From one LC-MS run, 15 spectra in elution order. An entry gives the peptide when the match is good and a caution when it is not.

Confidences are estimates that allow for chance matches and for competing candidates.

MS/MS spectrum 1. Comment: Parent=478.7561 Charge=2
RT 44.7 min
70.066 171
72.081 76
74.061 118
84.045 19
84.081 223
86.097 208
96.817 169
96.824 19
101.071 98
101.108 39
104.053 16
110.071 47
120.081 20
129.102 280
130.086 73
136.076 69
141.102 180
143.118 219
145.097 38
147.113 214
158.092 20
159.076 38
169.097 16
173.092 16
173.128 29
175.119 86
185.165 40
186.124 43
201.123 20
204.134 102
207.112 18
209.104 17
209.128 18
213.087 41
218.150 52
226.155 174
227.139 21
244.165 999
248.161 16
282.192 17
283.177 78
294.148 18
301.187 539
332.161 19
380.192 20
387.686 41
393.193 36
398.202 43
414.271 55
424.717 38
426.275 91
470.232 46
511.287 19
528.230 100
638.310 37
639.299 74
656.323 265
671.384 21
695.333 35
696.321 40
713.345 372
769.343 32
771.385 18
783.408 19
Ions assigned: 147.11 y1; 244.17 y2; 771.39 y7; 283.18 b2; 398.20 b3; 511.29 b4; 713.35 b6; 129.10 y1-H2O; 130.09 y1-NH3; 226.16 y2-H2O; 227.14 y2-NH3; 656.32 y6-H2O; 380.19 b3-H2O; 695.33 b6-H2O; 696.32 b6-NH3; 173.13 int. LS-CO; 201.12 int. LS; 213.09 int. PD; 528.23 int. PDLSD; 70.07 Imm-P; 84.08 Imm-K-NH3; 86.10 Imm-L/I; 101.11 Imm-K
Leading candidate: K(cam)PDLSDPK
Estimated confidence: tentative, 45%
Close rivals: (cam)-KPDLSDPK (doubtful, 20%)
These differ only in where the modification sits.

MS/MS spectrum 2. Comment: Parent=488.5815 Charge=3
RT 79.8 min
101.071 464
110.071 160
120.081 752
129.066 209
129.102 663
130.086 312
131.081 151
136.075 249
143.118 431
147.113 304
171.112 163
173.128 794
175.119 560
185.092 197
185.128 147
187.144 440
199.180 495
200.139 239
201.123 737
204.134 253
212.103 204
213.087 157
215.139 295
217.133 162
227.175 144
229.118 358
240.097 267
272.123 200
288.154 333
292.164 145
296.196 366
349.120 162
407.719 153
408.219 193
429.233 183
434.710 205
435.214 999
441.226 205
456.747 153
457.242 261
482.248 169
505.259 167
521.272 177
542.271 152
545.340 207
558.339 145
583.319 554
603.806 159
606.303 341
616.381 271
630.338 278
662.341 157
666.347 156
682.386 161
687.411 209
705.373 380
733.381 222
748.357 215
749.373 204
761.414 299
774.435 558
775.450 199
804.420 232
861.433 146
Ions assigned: 175.12 y1; 545.34 y4; 616.38 y5; 687.41 y6; 603.81 y10^2; 200.14 y3-NH3^2; 456.75 y8-H2O^2; 457.24 y8-NH3^2; 521.27 y9-H2O^2; 240.10 b2-NH3; 101.07 a1; 482.25 parent-H2O^3; 272.12 int. AAE; 120.08 Imm-F
Leading candidate: QQFEQDAAEIKR via the M+1 peak
Estimated confidence: leaning, 80%
Close rivals: none

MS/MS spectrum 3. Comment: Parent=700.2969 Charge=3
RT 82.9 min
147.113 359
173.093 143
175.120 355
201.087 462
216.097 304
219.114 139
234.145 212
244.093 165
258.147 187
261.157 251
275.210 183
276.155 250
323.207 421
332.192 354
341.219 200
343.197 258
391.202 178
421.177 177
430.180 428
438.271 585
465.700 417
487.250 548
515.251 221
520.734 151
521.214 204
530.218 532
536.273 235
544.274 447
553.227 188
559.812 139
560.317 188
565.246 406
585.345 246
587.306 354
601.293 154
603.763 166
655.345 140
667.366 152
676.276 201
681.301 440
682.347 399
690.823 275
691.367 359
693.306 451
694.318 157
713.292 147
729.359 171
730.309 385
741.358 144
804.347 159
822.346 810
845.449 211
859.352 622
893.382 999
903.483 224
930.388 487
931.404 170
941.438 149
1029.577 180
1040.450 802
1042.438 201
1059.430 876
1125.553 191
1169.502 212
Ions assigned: 147.11 y1; 234.15 y2; 565.25 y5; 693.31 y6; 822.35 y7; 893.38 y8; 1040.45 y9; 520.73 y9^2; 1169.50 y10; 244.09 b2; 730.31 b7; 859.35 b8; 430.18 b8^2; 930.39 b9; 465.70 b9^2; 1059.43 b10; 530.22 b10^2; 173.09 y3-H2O^2; 676.28 y6-NH3; 804.35 y7-H2O; 713.29 b7-NH3; 421.18 b8-H2O^2; 521.21 b10-H2O^2; 216.10 a2; 201.09 int. AE; 219.11 int. FA
Leading candidate: QDRDSGAEAEFAEQS(fo)SESK
Estimated confidence: tentative, 50%
Close rivals: QDRDSGAEAEFAEQSS(fo)ESK (tentative, 40%)
These differ only in where the modification sits.

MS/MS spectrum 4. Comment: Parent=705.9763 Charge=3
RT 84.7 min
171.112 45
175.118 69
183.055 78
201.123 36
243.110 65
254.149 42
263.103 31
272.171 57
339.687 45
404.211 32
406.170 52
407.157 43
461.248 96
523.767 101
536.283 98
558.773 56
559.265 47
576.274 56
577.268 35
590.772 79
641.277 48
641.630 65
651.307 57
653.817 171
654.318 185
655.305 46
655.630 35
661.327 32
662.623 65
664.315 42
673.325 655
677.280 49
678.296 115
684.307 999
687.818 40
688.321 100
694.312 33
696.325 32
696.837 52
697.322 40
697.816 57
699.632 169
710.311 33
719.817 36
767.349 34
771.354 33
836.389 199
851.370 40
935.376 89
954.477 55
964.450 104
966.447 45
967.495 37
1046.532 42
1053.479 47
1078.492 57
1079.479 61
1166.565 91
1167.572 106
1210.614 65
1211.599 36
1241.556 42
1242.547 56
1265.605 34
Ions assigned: 175.12 y1; 272.17 y2; 339.69 y5^2; 404.21 y6^2; 590.77 y9^2; 655.31 y10^2; 719.82 y11^2; 662.62 y15^3; 677.28 b5; 935.38 b7; 558.77 y9-CH4SO^2; 687.82 y11-CH4SO^2; 684.31 parent-CH4SO^3; 699.63 parent-H2O^3; 688.32 y11-CH4SO^2 isotope
Leading candidate: EERFDEEPM(ox)EESYRPR via the M+1 peak
Estimated confidence: fairly confident, 85%
Close rivals: none
Chemical formula: C88H131N25O34S
Order not shown by the fragments: E2-D5, P8-E10, S12-R14

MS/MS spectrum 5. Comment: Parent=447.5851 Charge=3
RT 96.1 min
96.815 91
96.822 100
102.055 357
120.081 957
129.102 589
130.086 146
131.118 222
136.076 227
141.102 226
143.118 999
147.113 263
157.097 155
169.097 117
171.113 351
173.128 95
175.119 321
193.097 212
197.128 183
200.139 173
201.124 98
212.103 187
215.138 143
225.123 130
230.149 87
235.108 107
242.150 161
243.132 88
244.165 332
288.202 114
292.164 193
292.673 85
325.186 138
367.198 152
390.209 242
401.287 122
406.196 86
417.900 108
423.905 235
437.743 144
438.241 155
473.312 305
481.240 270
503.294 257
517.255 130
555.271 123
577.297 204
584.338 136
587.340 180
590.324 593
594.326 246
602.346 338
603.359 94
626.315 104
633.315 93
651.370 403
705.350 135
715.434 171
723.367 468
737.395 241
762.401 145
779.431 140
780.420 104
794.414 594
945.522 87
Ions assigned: 147.11 y1; 244.17 y2; 473.31 y4; 602.35 y5; 715.43 y6; 945.52 y8; 423.91 y11^3; 169.10 b2; 626.32 b6; 129.10 y1-H2O; 130.09 y1-NH3; 584.34 y5-H2O; 292.67 y5-H2O^2; 141.10 a2; 102.06 Imm-E
Leading candidate: APNLTELETKPK
Estimated confidence: confident, 99%
Close rivals: none
Chemical formula: C59H101N15O20
Order not shown by the fragments: N3-L4, T5-E6, T9-K10

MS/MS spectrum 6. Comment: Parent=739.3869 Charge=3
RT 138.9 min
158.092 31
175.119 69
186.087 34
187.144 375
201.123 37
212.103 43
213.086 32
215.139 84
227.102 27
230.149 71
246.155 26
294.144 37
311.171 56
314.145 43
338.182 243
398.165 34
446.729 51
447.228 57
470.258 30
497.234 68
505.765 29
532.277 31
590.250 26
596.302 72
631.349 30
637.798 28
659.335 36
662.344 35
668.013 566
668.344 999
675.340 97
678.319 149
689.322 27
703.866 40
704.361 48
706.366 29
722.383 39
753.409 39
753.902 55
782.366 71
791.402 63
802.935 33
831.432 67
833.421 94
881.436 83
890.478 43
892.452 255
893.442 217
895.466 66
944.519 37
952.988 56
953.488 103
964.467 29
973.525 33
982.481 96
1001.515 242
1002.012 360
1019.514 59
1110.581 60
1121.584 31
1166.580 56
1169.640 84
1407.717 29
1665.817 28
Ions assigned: 175.12 y1; 338.18 y2; 892.45 y7; 446.73 y7^2; 1121.58 y9; 703.87 y12^2; 802.94 y14^2; 895.47 y16^2; 952.99 y17^2; 1001.52 y18^2; 668.01 y18^3; 215.14 b2; 158.09 y1-NH3; 187.14 a2; 398.17 int. PN(deam)GQ; 497.23 int. PN(deam)GQV; 596.30 int. PN(deam)GQVV; 447.23 y7^2 isotope; 668.34 y18^3 isotope; 704.36 y12^2 isotope; 953.49 y17^2 isotope; 1002.01 y18^2 isotope
Leading candidate: TLPN(deam)GQVVGEVTKPETINYR
Estimated confidence: leaning, 80%
Close rivals: none

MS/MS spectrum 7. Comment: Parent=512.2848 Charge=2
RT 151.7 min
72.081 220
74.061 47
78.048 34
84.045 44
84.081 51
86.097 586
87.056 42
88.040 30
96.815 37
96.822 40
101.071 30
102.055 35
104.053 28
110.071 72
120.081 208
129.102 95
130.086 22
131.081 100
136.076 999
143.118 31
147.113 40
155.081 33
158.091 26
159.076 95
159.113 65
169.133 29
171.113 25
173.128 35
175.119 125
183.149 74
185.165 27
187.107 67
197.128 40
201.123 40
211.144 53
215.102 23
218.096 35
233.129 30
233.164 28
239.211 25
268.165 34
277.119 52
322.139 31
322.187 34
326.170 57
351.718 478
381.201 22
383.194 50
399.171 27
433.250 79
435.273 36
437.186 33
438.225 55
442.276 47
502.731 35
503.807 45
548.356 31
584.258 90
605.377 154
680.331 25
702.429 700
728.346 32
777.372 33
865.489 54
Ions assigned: 175.12 y1; 322.19 y2; 435.27 y3; 548.36 y4; 605.38 y5; 702.43 y6; 351.72 y6^2; 865.49 y7; 433.25 y7^2; 159.08 b2; 322.14 b3; 158.09 y1-NH3; 131.08 a2; 143.12 int. GL-CO; 155.08 int. PG; 171.11 int. GL; 268.17 int. PGL; 86.10 Imm-L/I; 120.08 Imm-F; 136.08 Imm-Y
Leading candidate: SAYPGLLFR
Estimated confidence: confident, 99%
Close rivals: none
Chemical formula: C49H74N12O12
Order not shown by the fragments: S1-A2

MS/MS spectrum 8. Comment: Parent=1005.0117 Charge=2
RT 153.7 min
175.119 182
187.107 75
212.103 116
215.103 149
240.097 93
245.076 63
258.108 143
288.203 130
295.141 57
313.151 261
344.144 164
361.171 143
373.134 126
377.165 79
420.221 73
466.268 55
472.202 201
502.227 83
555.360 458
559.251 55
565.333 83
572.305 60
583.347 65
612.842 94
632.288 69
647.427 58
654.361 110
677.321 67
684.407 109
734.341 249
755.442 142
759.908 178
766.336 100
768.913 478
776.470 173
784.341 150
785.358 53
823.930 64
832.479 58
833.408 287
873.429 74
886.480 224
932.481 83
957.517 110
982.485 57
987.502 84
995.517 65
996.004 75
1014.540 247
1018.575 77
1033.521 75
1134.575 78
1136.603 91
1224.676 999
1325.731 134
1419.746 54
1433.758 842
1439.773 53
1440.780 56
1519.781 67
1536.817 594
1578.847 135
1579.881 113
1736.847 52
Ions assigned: 175.12 y1; 288.20 y2; 555.36 y5; 684.41 y6; 755.44 y7; 886.48 y8; 957.52 y9; 1014.54 y10; 1224.68 y12; 612.84 y12^2; 1325.73 y13; 1439.77 y14; 1536.82 y15; 768.91 y15^2; 215.10 b2; 344.14 b3; 472.20 b4; 784.34 b7; 654.36 y13-H2O^2; 1519.78 y15-NH3; 759.91 y15-H2O^2; 823.93 y16-H2O^2; 766.34 b7-H2O; 187.11 a2; 996.00 parent-NH3^2; 212.10 int. PN; 240.10 int. EQ-H2O; 245.08 int. DE; 258.11 int. EQ; 295.14 int. PNT-H2O; 313.15 int. PNT; 373.13 int. DEQ; 1440.78 y14 isotope
Leading candidate: VDEQPNTPLGAMAEPAVIR via the M+1 peak
Estimated confidence: confident, 99%
Close rivals: none
Chemical formula: C86H142N24O29S
Order not shown by the fragments: V1-D2, P8-L9, P15-V17

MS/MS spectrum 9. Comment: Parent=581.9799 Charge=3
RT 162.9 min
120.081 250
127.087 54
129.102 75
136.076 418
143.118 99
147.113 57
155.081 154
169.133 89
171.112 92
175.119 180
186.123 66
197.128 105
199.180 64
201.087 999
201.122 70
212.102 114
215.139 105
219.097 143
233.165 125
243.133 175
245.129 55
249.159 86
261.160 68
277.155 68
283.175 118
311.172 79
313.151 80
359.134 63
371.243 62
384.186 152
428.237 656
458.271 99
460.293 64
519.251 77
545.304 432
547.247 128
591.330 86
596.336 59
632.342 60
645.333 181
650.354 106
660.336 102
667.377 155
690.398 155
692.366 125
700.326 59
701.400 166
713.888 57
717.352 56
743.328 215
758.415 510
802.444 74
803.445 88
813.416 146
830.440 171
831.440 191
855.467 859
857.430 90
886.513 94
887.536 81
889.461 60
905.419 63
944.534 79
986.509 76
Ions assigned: 175.12 y1; 371.24 y3; 186.12 y3^2; 458.27 y4; 545.30 y5; 701.40 y7; 855.47 y9; 428.24 y9^2; 261.16 b2; 645.33 b7; 758.42 b8; 889.46 b9; 986.51 b10; 233.17 a2; 212.10 int. PGG; 311.17 int. PGGV; 120.08 Imm-F
Leading candidate: IFGAAQGLMPGGVSSPVR
Estimated confidence: confident, 99%
Close rivals: none
Chemical formula: C77H126N22O22S
Order not shown by the fragments: I1-F2, G3-G7, G12-V13, P16-V17

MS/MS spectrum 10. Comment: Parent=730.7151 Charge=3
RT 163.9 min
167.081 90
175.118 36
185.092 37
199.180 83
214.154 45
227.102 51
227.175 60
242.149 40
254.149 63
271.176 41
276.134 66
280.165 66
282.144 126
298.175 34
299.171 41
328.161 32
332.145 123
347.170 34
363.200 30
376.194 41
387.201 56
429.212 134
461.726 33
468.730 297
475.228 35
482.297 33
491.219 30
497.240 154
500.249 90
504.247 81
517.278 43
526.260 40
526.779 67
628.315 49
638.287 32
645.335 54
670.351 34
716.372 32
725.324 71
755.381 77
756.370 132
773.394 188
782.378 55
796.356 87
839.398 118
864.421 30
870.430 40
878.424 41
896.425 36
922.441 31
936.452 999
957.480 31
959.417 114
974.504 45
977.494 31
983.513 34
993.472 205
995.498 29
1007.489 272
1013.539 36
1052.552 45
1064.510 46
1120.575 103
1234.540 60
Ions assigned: 175.12 y1; 376.19 b3; 491.22 b4; 716.37 b6; 773.39 b7; 387.20 b7^2; 1007.49 b9; 504.25 b9^2; 1064.51 b10; 755.38 b7-H2O; 756.37 b7-NH3
Leading candidate: FLDDPKGSFGATERIHAVAR via the M+3 peak
Estimated confidence: doubtful, 25%
Close rivals: none

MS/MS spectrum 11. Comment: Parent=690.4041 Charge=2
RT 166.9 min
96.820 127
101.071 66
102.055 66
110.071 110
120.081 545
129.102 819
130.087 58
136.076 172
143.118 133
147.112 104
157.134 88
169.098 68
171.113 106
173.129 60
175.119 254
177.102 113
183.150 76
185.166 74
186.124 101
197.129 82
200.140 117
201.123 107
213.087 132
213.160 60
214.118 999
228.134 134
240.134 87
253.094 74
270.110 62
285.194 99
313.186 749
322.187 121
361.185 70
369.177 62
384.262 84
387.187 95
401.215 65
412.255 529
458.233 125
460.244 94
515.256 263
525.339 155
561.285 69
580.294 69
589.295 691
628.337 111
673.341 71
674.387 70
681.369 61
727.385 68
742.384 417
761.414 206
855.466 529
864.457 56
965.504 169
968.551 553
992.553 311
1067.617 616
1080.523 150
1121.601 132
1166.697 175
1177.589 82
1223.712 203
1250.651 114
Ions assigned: 175.12 y1; 401.22 y3; 458.23 y4; 515.26 y5; 628.34 y6; 742.38 y7; 855.47 y8; 968.55 y9; 1067.62 y10; 1166.70 y11; 1223.71 y12; 214.12 b2; 313.19 b3; 412.26 b4; 525.34 b5; 129.10 a1; 186.12 a2; 285.19 a3; 384.26 a4; 143.12 int. LG-CO; 171.11 int. LG; 185.17 int. VL-CO; 200.14 int. LN-CO; 213.16 int. VL; 228.13 int. LN; 102.06 Imm-E
Leading candidate: (cam)-VGVVLLNLGGPER
Estimated confidence: fairly confident, 90%
Close rivals: none
Chemical formula: C61H106N18O18
Order not shown by the fragments: P11-E12

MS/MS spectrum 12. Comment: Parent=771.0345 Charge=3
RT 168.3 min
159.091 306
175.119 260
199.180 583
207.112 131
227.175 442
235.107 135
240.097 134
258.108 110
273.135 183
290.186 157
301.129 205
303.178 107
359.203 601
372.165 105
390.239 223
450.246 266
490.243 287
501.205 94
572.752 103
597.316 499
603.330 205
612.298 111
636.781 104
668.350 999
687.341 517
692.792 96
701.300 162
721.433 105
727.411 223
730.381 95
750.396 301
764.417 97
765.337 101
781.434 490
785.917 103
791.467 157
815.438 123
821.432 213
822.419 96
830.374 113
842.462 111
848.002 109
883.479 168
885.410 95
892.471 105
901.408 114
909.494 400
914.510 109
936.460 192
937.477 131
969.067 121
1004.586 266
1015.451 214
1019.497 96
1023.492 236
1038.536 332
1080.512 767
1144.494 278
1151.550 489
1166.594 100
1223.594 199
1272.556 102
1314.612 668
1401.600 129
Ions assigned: 175.12 y1; 303.18 y2; 450.25 y3; 597.32 y4; 668.35 y5; 781.43 y6; 909.49 y7; 1038.54 y8; 1166.59 y9; 830.37 b7; 901.41 b8; 1015.45 b9; 1144.49 b10; 572.75 b10^2; 1272.56 b11; 636.78 b11^2; 1401.60 b12; 701.30 b12^2; 765.34 b13^2; 764.42 y6-NH3; 892.47 y7-NH3; 692.79 b12-NH3^2; 159.09 Imm-W
Leading candidate: WSGLRDDANEQEQLAFFQR via the M+1 peak
Estimated confidence: confident, 99%
Close rivals: none
Chemical formula: C101H148N30O33
Order not shown by the fragments: W1-D7

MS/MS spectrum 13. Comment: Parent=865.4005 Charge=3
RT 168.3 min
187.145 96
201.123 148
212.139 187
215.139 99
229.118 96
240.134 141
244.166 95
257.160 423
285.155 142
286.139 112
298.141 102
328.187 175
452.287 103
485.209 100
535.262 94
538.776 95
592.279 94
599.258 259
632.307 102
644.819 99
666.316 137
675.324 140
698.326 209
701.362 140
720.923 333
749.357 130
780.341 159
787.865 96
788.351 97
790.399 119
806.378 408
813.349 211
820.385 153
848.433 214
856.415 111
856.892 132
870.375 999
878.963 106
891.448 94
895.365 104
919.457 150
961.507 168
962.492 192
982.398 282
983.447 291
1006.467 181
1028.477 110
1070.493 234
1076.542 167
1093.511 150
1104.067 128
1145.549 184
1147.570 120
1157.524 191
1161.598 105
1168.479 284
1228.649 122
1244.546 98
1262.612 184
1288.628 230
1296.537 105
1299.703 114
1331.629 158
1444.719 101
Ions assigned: 485.21 y3; 599.26 y4; 698.33 y5; 813.35 y6; 870.38 y7; 983.45 y8; 1070.49 y9; 1157.52 y10; 1244.55 y11; 962.49 b8; 632.31 b11^2; 806.38 b15^2; 535.26 y4-CH4SO; 749.36 y6-CH4SO; 919.46 y8-CH4SO; 240.13 b2-H2O; 286.14 int. LGD; 298.14 int. PAE
Leading candidate: AK(cm)PAEFFLDADSSSSLGDVNYM(ox)R
Estimated confidence: doubtful, 35%
Close rivals: none

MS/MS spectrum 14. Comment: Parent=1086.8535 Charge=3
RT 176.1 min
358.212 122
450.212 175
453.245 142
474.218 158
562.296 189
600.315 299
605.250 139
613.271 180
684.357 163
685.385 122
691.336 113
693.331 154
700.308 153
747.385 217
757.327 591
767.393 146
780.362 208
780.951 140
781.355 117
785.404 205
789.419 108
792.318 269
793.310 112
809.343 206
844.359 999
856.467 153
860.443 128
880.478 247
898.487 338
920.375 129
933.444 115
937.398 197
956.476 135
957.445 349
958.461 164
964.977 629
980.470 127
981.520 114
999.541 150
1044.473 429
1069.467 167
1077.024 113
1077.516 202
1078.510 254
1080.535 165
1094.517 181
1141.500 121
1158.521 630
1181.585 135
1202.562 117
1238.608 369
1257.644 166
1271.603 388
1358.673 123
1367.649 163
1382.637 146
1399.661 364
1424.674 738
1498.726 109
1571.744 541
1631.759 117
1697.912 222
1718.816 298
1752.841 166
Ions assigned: 450.21 y3; 613.27 y4; 700.31 y5; 757.33 y6; 844.36 y7; 957.45 y8; 1044.47 y9; 1158.52 y10; 1271.60 y11; 1399.66 y12; 1498.73 y13; 474.22 b5; 684.36 b7; 785.40 b8; 898.49 b9; 999.54 b10; 1358.67 b13; 1631.76 b16; 693.33 y6-CH4SO; 780.36 y7-CH4SO; 1094.52 y10-CH4SO; 1141.50 y10-NH3; 1382.64 y12-NH3; 691.34 y12-H2O^2; 767.39 b8-H2O; 880.48 b9-H2O; 981.52 b10-H2O
Leading candidate: LASDSPLTLTTEESGEQVQLNSLSGSYQM(ox)R via the M+1 peak
Estimated confidence: confident, 98%
Close rivals: none
Chemical formula: C135H221N37O54S
Order not shown by the fragments: L1-S5, P6-L7, T11-E13, S14-E16, Q28-R30

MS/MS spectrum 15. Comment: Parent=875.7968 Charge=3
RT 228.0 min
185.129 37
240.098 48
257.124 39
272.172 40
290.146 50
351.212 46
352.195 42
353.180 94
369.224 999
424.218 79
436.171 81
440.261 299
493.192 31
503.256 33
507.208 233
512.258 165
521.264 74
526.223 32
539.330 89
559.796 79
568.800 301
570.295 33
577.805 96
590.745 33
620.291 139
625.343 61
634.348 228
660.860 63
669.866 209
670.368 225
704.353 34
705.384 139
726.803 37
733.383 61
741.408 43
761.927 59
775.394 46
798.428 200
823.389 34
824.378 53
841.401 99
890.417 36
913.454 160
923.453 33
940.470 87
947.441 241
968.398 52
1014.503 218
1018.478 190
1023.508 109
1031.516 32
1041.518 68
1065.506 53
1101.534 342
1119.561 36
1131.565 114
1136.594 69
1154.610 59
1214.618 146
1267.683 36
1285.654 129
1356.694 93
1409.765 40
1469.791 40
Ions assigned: 272.17 y2; 369.22 y3; 440.26 y4; 539.33 y5; 670.37 y6; 741.41 y7; 798.43 y8; 913.45 y9; 1014.50 y10; 1101.53 y11; 1214.62 y12; 1285.65 y13; 1356.69 y14; 257.12 b2; 841.40 b8; 940.47 b9; 1041.52 b10; 1154.61 b11; 1267.68 b12; 1409.77 b14; 351.21 y3-H2O; 240.10 b2-NH3; 352.20 b3-H2O; 353.18 b3-NH3; 424.22 b4-NH3; 823.39 b8-H2O; 824.38 b8-NH3; 923.45 b9-NH3; 1023.51 b10-H2O; 1136.59 b11-H2O; 185.13 int. LA
Leading candidate: QQLAEDGVVTILAAISTDGAMVAPPR via the M+2 peak
Estimated confidence: confident, 99%
Close rivals: none
Chemical formula: C113H191N31O38S
Order not shown by the fragments: L3-V8, P25-R26

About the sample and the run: Conditions of this sample: organism: Synechococcus; treatment: cyanophage infection. The protease used was trypsin. Fragment spectra were generated by HCD and measured on Q Exactive.